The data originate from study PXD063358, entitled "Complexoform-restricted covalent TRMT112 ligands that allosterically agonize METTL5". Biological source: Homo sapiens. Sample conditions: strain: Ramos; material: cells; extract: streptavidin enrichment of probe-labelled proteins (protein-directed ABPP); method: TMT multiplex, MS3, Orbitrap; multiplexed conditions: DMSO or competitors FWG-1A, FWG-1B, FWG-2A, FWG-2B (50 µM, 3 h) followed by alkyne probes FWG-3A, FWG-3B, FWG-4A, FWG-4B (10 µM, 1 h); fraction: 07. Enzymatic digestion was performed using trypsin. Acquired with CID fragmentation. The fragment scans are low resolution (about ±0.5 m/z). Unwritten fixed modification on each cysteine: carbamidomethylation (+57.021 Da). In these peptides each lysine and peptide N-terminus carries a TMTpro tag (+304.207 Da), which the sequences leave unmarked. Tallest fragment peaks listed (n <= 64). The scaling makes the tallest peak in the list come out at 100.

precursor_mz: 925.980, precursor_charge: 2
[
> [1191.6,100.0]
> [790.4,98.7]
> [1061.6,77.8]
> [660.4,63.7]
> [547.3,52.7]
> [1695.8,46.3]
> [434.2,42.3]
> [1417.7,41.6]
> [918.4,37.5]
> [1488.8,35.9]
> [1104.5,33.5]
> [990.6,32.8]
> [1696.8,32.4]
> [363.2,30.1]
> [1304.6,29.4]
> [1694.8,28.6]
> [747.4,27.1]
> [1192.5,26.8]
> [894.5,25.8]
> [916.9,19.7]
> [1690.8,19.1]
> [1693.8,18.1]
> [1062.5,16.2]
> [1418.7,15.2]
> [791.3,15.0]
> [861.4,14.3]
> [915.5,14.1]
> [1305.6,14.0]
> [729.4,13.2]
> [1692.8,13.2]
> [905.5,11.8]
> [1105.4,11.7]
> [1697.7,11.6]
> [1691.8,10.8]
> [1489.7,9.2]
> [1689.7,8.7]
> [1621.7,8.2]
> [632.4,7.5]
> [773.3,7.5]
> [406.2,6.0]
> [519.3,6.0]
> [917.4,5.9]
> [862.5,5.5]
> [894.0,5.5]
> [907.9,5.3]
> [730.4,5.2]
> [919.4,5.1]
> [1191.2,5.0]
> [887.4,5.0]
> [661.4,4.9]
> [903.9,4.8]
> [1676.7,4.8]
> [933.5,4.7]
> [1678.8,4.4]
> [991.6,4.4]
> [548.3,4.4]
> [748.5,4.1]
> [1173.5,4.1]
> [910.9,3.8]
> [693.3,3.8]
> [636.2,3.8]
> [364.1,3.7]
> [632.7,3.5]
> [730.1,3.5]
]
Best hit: ELISWGAPGSADSTR
Match confidence: high
Lower-ranked matches: nothing close
Mods: only the fixed ones
Formula: C74[13C]7H128N20[15N]2O27
Explained intensity: 78%
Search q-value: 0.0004
Observed mass: 1849.945 Da
Annotation:
- 363.2: y3
- 364.1: y3 isotope
- 406.2: a1
- 434.2: b1
- 519.3: a2
- 547.3: b2
- 548.3: b2 isotope
- 632.4: a3
- 636.2: y6
- 660.4: b3
- 661.4: b3 isotope
- 693.3: y7
- 729.4: b4-H2O
- 747.4: b4
- 748.5: b4 isotope
- 773.3: y8-NH3
- 790.4: y8
- 791.3: y8 isotope
- 861.4: y9
- 862.5: y9 isotope
- 905.5: a5
- 915.5: b5-H2O
- 916.9: precursor-H2O++
- 918.4: y10
- 919.4: y10 isotope
- 933.5: b5
- 990.6: b6
- 991.6: b6 isotope
- 1061.6: b7
- 1062.5: b7 isotope
- 1104.5: y11
- 1105.4: y11 isotope
- 1173.5: y12-H2O
- 1191.6: y12
- 1192.5: y12 isotope
- 1304.6: y13
- 1305.6: y13 isotope
- 1417.7: y14
- 1418.7: y14 isotope
- 1488.8: b12
- 1489.7: b12 isotope
- 1676.7: b14